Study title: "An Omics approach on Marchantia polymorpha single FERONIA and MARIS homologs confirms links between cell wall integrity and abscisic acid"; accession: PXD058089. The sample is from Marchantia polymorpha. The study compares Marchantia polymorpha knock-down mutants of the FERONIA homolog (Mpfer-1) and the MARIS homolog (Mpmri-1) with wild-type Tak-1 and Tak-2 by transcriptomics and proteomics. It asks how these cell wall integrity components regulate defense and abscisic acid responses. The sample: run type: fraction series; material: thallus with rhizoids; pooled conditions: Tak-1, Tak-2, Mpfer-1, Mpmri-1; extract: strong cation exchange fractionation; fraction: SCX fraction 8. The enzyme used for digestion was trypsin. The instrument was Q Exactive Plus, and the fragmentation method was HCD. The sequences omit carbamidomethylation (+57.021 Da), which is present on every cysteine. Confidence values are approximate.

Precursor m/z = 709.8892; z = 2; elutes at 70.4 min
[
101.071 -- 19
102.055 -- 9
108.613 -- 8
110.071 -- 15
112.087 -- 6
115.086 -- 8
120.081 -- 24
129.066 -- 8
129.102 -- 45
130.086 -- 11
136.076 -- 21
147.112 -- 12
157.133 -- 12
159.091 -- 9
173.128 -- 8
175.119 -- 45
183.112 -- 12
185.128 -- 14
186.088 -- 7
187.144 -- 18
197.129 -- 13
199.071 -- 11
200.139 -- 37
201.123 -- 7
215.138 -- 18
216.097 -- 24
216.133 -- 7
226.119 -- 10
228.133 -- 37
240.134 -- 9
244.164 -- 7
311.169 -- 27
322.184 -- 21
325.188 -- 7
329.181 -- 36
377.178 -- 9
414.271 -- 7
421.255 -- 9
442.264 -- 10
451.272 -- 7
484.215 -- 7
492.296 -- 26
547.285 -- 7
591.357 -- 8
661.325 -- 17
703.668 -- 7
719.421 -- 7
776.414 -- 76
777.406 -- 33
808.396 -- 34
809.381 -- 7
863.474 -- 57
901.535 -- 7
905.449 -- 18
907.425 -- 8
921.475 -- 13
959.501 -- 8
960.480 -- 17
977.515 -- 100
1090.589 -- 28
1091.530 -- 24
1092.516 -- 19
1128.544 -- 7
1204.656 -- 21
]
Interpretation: LTNLNSGQVAVFR
Probability: 99%
Modified residues: none
Chemical formula: C62H103N19O19
Matched intensity: 53%
Bond coverage: 10 of 12
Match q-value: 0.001
Protein match: Expp1 protein (AXG93_4620s1530, A0A176VWZ5)
Protein positions: 77-89
Measured neutral mass: 1417.764 Da
Stretches of unproven order: L1-T2, S6-G7
Peaks accounted for: 175.119 y_1; 322.184 y_2; 421.255 y_3; 492.296 y_4; 591.357 y_5; 719.421 y_6; 863.474 y_8; 977.515 y_9; 1090.589 y_10; 1204.656 y_11; 215.138 b_2; 329.181 b_3; 442.264 b_4; 959.501 y_9-H2O; 960.480 y_9-NH3; 197.129 b_2-H2O; 311.169 b_3-H2O; 187.144 a_2; 414.271 a_4; 186.088 internal GQ; 200.139 internal NL-CO; 216.097 internal TN; 228.133 internal NL; 101.071 immonium Q; 112.087 immonium R-NH3; 120.081 immonium F